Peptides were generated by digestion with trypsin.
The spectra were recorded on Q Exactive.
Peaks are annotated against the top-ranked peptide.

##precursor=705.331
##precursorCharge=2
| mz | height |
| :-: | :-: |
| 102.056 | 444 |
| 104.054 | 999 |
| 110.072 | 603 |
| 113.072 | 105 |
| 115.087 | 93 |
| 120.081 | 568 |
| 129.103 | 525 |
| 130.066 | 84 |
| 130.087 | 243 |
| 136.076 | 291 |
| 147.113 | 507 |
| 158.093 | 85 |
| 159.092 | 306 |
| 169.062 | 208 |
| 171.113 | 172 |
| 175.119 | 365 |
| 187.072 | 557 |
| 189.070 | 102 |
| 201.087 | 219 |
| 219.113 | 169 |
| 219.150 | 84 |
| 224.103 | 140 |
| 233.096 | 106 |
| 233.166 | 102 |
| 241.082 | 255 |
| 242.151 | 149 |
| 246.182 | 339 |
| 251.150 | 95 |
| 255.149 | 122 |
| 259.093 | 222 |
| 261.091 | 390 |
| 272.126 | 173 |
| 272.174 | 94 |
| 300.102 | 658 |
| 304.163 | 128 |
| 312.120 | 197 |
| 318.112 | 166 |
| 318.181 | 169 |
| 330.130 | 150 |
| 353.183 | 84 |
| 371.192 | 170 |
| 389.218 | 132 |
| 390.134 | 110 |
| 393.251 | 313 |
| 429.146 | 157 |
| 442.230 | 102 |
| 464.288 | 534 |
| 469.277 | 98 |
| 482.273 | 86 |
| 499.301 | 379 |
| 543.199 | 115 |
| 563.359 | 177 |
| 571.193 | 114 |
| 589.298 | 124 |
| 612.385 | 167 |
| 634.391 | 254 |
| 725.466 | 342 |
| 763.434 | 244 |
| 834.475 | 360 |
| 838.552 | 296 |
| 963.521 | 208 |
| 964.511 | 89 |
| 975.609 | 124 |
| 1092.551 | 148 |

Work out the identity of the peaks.
104.05 M immonium, 300.10 b3-H2O, 120.08 F immonium, 187.07 b2, 464.29 y4, 129.10 y1-H2O, 147.11 y1, 102.06 a1, 261.09 int. ME, 834.48 y8, 246.18 y2, 393.25 y3, 241.08 int. EE-H2O, 634.39 y6, 763.43 y7, 130.09 y1-NH3, 259.09 int. EE, 201.09 int. EA, 169.06 b2-H2O, 963.52 y9, 312.12 int. EEA-H2O, 563.36 y5, 272.13 int. AEA, 171.11 int. AV, 371.19 int. AEAV, 219.11 int. AF, 318.18 int. VAF, 318.11 b3, 429.15 b4-H2O, 330.13 int. EEA, 242.15 int. AVA, 1092.55 y10, 389.22 int. AVAF, 390.13 int. MEE, 233.10 int. ME-CO, 189.07 int. GM

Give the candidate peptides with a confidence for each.
1) EGMEEAEAVAFVK	high

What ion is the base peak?
m/z 104.054, ion M immonium, the immonium ion of methionine.

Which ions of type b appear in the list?
b2 and b3.

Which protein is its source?
Proteasome subunit beta (pcb-1, Q7S0Q9), residues 174 to 186.

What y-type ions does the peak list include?
y1, y2, y3, y4, y5, y6, y7, y8, y9 and y10.